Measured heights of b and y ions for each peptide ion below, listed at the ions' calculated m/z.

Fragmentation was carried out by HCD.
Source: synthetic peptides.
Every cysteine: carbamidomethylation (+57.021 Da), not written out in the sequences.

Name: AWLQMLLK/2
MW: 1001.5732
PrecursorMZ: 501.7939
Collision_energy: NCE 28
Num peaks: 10
147.113 10 y1+
258.124 57 b2+
260.197 8 y2+
371.208 4 b3+
373.281 5 y3+
466.275 5 y7++
504.321 11 y4+
632.380 28 y5+
745.464 100 y6+
931.543 3 y7+

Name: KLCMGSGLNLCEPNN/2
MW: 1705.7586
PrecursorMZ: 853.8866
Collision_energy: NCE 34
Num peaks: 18
133.061 10 y1+
242.186 2 b2+
247.104 30 y2+
344.156 100 y3+
402.217 4 b3+
473.199 3 y4+
481.233 1 b9++
533.257 4 b4+
537.775 3 b10++
590.279 3 b5+
633.230 2 y5+
677.311 4 b6+
734.332 5 b7+
847.416 10 b8+
961.459 15 b9+
1074.543 10 b10+
1234.574 4 b11+
1363.617 7 b12+

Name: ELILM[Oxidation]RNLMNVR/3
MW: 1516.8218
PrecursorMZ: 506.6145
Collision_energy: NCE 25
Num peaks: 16
175.119 12 y1+
243.134 50 b2+
260.139 1 y4++
274.187 2 y2+
316.681 1 y5++
356.218 2 b3+
388.230 10 y3+
451.753 15 y7++
500.286 4 b8++
519.271 22 y4+
525.271 48 y8++
581.813 100 y9++
632.355 4 y5+
638.355 58 y10++
694.897 3 y11++
746.398 2 y6+

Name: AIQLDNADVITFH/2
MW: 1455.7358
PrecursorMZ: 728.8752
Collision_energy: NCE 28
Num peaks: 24
156.077 42 y1+
185.128 42 b2+
303.145 19 y2+
313.187 100 b3+
404.193 54 y3+
426.271 11 b4+
516.243 2 y9++
517.277 36 y4+
541.298 6 b5+
572.785 2 y10++
616.345 20 y5+
636.815 27 y11++
655.341 3 b6+
693.357 3 y12++
726.378 6 b7+
731.372 32 y6+
802.409 20 y7+
841.405 4 b8+
916.452 27 y8+
940.473 4 b9+
1031.479 70 y9+
1053.557 2 b10+
1144.563 66 y10+
1272.622 15 y11+

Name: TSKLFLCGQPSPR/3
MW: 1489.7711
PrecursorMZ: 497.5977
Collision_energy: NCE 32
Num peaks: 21
175.119 3 y1+
189.087 3 b2+
228.632 13 y4++
272.172 7 y2+
317.182 2 b3+
345.713 1 b6++
359.204 7 y3+
425.728 2 b7++
430.266 4 b4+
456.257 100 y4+
577.334 9 b5+
584.315 3 y5+
641.337 19 y6+
651.853 2 y11++
690.419 11 b6+
801.367 7 y7+
850.449 3 b7+
907.471 2 b8+
914.451 2 y8+
1035.529 1 b9+
1061.520 1 y9+

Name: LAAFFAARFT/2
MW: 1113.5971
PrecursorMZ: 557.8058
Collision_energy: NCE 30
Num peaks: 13
120.066 3 y1+
185.128 68 b2+
256.166 47 b3+
356.692 5 y6++
403.234 7 b4+
423.235 10 y3+
494.272 17 y4+
565.309 62 y5+
712.378 100 y6+
848.478 4 b8+
859.446 58 y7+
930.483 62 y8+
1001.520 21 y9+

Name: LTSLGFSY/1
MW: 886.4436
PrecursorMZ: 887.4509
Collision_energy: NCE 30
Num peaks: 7
182.081 9 y1+
215.139 54 b2+
269.113 100 y2+
302.171 35 b3+
416.182 22 y3+
472.277 19 b5+
619.345 15 b6+